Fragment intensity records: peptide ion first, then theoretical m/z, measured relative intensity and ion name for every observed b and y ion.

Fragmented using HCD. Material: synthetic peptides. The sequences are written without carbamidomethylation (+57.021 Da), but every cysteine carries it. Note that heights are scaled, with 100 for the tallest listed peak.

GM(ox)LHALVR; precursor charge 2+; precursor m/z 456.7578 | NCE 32
175.119 = 40.0 [y1]
205.064 = 36.0 [b2]
274.187 = 9.0 [y2]
298.187 = 87.0 [y5^2+]
318.148 = 4.0 [b3]
354.729 = 31.0 [y6^2+]
387.271 = 24.0 [y3]
428.247 = 8.0 [y7^2+]
455.207 = 7.0 [b4]
458.309 = 100.0 [y4]
595.367 = 94.0 [y5]
639.328 = 5.0 [b6]
708.452 = 42.0 [y6]

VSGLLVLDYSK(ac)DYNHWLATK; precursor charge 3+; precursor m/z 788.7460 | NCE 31
147.113 = 40.0 [y1]
187.108 = 48.0 [b2]
244.129 = 74.0 [b3]
248.160 = 55.0 [y2]
319.198 = 84.0 [y3]
357.213 = 60.0 [b4]
432.282 = 37.0 [y4]
470.297 = 64.0 [b5]
569.366 = 6.0 [b6]
618.361 = 36.0 [y5]
659.333 = 19.0 [y10^2+]
702.849 = 32.0 [y11^2+]
755.420 = 20.0 [y6]
784.381 = 55.0 [y12^2+]
841.894 = 70.0 [y13^2+]
869.463 = 22.0 [y7]
898.436 = 100.0 [y14^2+]
947.970 = 64.0 [y15^2+]
1004.512 = 37.0 [y16^2+]
1032.526 = 28.0 [y8]
1089.565 = 9.0 [y18^2+]
1133.081 = 6.0 [y19^2+]
1147.553 = 57.0 [y9]
1317.659 = 30.0 [y10]
1404.691 = 37.0 [y11]
1567.754 = 19.0 [y12]
1682.781 = 24.0 [y13]
1795.865 = 7.0 [y14]

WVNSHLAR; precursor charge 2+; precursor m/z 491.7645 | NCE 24
175.119 = 5.0 [y1]
246.156 = 6.0 [y2]
286.155 = 27.0 [b2]
349.191 = 22.0 [y6^2+]
359.240 = 7.0 [y3]
398.725 = 17.0 [y7^2+]
400.198 = 5.0 [b3]
487.230 = 2.0 [b4]
496.299 = 10.0 [y4]
583.331 = 14.0 [y5]
624.289 = 2.0 [b5]
697.374 = 100.0 [y6]
737.373 = 3.0 [b6]
796.442 = 16.0 [y7]
808.410 = 3.0 [b7]

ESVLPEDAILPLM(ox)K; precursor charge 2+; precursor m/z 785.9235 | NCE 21
147.113 = 1.0 [y1]
217.082 = 2.0 [b2]
294.148 = 2.0 [y2]
316.150 = 44.0 [b3]
429.234 = 31.0 [b4]
504.285 = 48.0 [y4]
571.810 = 46.0 [y10^2+]
617.369 = 11.0 [y5]
628.352 = 19.0 [y11^2+]
677.886 = 2.0 [y12^2+]
730.453 = 3.0 [y6]
770.357 = 1.0 [b7]
801.490 = 4.0 [y7]
841.394 = 2.0 [b8]
916.517 = 3.0 [y8]
954.478 = 6.0 [b9]
1045.560 = 2.0 [y9]
1067.562 = 12.0 [b10]
1142.613 = 100.0 [y10]
1255.697 = 7.0 [y11]

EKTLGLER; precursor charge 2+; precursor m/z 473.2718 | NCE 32
175.119 = 17.0 [y1]
258.145 = 11.0 [b2]
304.162 = 6.0 [y2]
359.193 = 8.0 [b3]
408.751 = 11.0 [y7^2+]
417.246 = 7.0 [y3]
472.277 = 1.0 [b4]
474.267 = 63.0 [y4]
587.351 = 48.0 [y5]
688.399 = 100.0 [y6]

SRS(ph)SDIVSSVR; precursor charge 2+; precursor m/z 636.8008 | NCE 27
175.119 = 51.0 [y1]
244.140 = 38.0 [b2]
274.187 = 12.0 [y2]
361.219 = 14.0 [y3]
411.139 = 34.0 [b3]
448.251 = 47.0 [y4]
547.320 = 48.0 [y5]
613.198 = 69.0 [b5]
660.404 = 100.0 [y6]
726.282 = 31.0 [b6]
775.431 = 15.0 [y7]
825.350 = 43.0 [b7]
862.463 = 72.0 [y8]
1029.461 = 36.0 [y9]
1098.483 = 8.0 [b10]

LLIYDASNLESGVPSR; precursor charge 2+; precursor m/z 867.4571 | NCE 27
175.119 = 3.0 [y1]
227.175 = 54.0 [b2]
262.151 = 2.0 [y2]
340.259 = 22.0 [b3]
359.204 = 100.0 [y3]
458.272 = 4.0 [y4]
503.323 = 3.0 [b4]
515.294 = 11.0 [y5]
602.326 = 22.0 [y6]
618.350 = 5.0 [b5]
689.387 = 3.0 [b6]
697.831 = 5.0 [y13^2+]
731.368 = 24.0 [y7]
754.373 = 4.0 [y14^2+]
844.452 = 13.0 [y8]
890.462 = 4.0 [b8]
958.495 = 17.0 [y9]
1003.546 = 7.0 [b9]
1045.527 = 33.0 [y10]
1116.564 = 26.0 [y11]
1132.589 = 4.0 [b10]
1219.620 = 2.0 [b11]
1231.591 = 37.0 [y12]
1276.642 = 2.0 [b12]
1375.710 = 6.0 [b13]
1394.655 = 47.0 [y13]
1507.739 = 14.0 [y14]